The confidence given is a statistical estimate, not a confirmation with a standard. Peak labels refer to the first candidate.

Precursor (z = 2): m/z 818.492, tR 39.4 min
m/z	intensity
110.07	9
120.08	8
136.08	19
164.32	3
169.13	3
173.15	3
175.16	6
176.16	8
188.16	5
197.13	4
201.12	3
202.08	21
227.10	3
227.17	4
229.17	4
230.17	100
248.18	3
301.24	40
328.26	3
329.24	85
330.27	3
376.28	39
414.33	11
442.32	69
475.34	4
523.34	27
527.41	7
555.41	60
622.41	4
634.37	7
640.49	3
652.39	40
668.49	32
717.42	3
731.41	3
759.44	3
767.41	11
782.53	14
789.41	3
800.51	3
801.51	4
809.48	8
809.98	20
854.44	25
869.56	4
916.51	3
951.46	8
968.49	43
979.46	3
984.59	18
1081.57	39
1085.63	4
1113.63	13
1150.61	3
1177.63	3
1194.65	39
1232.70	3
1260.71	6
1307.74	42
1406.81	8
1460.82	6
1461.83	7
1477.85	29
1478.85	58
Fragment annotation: 376.28 -> y1 +K[TMT6plex], 523.34 -> y2 +F, 652.39 -> y3 +E, 767.41 -> y4 +D, 854.44 -> y5 +S, 968.49 -> y6 +N, 1081.57 -> y7 +L, 1194.65 -> y8 +L, 1307.74 -> y9 +I, 329.24 -> b1 +[TMT6plex]-V, 442.32 -> b2 +I, 555.41 -> b3 +L, 668.49 -> b4 +L, 782.53 -> b5 +N, 869.56 -> b6 +S, 984.59 -> b7 +D, 1113.63 -> b8 +E, 1260.71 -> b9 +F, 634.37 -> y3-H2O, 951.46 -> y6-NH3, 1177.63 -> y8-NH3, 301.24 -> a1, 414.33 -> a2, 527.41 -> a3, 640.49 -> a4, 1085.63 -> a8, 1232.70 -> a9, 809.48 -> p-H2O++, 809.98 -> p-NH3++, 227.17 -> internal IL, 120.08 -> F immonium, 230.17 -> tag ion
Plausible peptides:
1. [TMT6plex]-VILLNSDEFK[TMT6plex] | high, 99%
Modifications: a TMT 6/10/11-plex tag on the N-terminus and a TMT 6/10/11-plex tag on K10; Chemical formula: C70[13C]8H128N14[15N]2O21; Calculated mass: 1634.9649 Da; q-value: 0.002; Protein match: DNA-directed RNA polymerase subunit alpha (rpoA, A0A1Z3W7H6); Location: 12-21; Neutral mass: 1634.969 Da

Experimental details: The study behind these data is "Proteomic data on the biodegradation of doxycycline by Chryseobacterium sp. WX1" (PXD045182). Species of origin: Chryseobacterium sp. P567. Conditions of this sample: strain: WX1; material: cells; time: 24 h; medium: doxycycline degradation medium. The digestion used trypsin. Measured on Orbitrap Exploris 480 (HCD).